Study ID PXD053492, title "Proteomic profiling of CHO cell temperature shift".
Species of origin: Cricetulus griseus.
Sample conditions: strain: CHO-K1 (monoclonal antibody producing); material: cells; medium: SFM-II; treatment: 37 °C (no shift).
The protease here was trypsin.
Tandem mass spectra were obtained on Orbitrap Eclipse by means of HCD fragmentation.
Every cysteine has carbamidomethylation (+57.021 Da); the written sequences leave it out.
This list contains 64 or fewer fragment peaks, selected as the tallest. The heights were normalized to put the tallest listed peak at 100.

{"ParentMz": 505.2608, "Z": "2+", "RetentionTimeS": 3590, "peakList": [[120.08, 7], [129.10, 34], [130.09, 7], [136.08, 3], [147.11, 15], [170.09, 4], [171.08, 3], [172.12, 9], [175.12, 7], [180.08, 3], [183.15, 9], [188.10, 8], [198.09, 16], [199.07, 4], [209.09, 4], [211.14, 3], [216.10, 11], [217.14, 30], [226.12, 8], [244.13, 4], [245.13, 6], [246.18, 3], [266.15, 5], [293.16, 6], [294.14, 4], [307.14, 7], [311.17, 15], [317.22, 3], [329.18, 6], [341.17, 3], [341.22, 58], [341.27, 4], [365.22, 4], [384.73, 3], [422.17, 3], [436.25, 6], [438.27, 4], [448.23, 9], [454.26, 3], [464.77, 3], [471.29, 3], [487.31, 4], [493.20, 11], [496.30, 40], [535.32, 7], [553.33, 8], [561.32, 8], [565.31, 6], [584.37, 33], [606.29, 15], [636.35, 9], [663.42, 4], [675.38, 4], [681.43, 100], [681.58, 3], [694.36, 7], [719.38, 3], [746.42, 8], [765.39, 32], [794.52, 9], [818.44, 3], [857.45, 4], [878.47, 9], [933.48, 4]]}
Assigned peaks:
m/z 175.12: y1 +R
m/z 565.31: y4 +NLY
m/z 694.36: y5 +E
m/z 765.39: y6 +A
m/z 878.47: y7 +L
m/z 245.13: b2 +ML
m/z 217.14: a2
m/z 136.08: imm(Y)
Best candidate: MLAENLYR
P(correct): 90%
Modifications: none
Theoretical neutral mass: 1008.5063 Da
Bond coverage: 5 of 7
Measured neutral mass: 1008.507 Da
Looks chimeric with: QSLPPGLAVK (2+), giving y1 147.11, b2 216.10, y2 246.18, y3 317.22, b3 329.18, y6 584.37, y7 681.43, y8 794.52